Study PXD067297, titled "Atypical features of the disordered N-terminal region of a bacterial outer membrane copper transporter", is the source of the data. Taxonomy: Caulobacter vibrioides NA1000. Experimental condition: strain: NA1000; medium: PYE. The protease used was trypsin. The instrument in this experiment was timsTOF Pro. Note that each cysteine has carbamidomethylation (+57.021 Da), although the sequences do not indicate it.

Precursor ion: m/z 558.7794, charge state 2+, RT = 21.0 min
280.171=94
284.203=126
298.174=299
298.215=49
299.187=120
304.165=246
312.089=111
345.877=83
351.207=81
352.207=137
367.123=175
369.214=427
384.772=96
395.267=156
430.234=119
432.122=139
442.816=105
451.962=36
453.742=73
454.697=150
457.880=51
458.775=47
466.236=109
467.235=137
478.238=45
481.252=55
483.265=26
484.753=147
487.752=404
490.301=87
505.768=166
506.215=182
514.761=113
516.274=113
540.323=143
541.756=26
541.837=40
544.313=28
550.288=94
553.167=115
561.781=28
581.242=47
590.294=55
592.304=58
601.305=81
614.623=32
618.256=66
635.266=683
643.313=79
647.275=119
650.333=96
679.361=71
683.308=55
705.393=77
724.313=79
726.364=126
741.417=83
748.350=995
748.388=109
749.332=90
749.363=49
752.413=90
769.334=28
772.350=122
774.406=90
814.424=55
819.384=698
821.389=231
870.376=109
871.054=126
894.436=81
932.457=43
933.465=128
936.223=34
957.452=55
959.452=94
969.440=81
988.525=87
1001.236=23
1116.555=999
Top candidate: SPLAIESDER - 0.99
PTMs: none; Chemical formula: C46H77N13O19; Calculated mass: 1115.5459 Da; Precursor mass error: -1.4 ppm; Bond coverage: 6 of 9; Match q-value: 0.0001; Source protein: Ribonuclease R (rnr, A0A0H3CAS2); Position in protein: 430-439; Species: Caulobacter vibrioides; Neutral mass: 1115.544 Da
Interpreted peaks: 304.165: y2, 506.215: y4, 635.266: y5, 748.350: y6, 819.384: y7, 932.457: y8, 298.174: b3, 369.214: b4, 280.171: b3-18, 351.207: b4-18, 1116.555: precursor, 298.215: int. LAI, 395.267: int. PLAI